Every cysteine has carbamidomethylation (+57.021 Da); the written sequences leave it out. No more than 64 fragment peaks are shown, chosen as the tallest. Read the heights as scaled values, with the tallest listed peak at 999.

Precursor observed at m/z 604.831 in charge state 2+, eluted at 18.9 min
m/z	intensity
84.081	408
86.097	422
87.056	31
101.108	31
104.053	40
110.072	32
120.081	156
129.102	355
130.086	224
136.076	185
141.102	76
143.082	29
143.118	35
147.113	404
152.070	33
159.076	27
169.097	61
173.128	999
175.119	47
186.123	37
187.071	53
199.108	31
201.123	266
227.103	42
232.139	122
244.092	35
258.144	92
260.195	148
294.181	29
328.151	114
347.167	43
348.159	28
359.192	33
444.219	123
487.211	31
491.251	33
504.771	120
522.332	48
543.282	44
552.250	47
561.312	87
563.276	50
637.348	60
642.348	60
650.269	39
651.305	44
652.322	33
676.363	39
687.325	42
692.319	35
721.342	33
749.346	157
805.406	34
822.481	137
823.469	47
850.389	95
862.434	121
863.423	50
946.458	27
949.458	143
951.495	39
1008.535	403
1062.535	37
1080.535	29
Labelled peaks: {"K-NH3 immonium": 84.081, "L/I immonium": 86.097, "K immonium": 101.108, "y1-H2O+": 129.102, "y1-NH3+": 130.086, "Y immonium": 136.076, "y1+": 147.113, "int(GE-CO)": 159.076, "a2+": 173.128, "int(GK)": 186.123, "int(GE)": 187.071, "b2+": 201.123, "int(GEG)": 244.092, "b3+": 258.144, "y2+": 260.195, "int(DYVI)": 491.251, "y9++": 504.771, "y4+": 522.332, "y10++": 561.312, "y5+": 637.348, "b7+": 687.325, "y7+": 822.481, "b8+": 850.389, "b9+": 949.458, "y9+": 1008.535, "b10+": 1062.535}
Top candidate: SLGEGKDYVIK
Est. probability: 0.99
Modifications: none
Chemical formula: C54H89N13O18
Calculated mass: 1207.6449 Da
Intensity explained: 70%
Neutral mass: 1207.647 Da

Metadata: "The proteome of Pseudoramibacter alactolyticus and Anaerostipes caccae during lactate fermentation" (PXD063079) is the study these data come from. The study's record names Anaerostipes caccae and Pseudoramibacter alactolyticus. The sample: material: cells; time: mid-exponential phase. Protease used: trypsin. The instrument was Q Exactive, and the fragmentation method was HCD.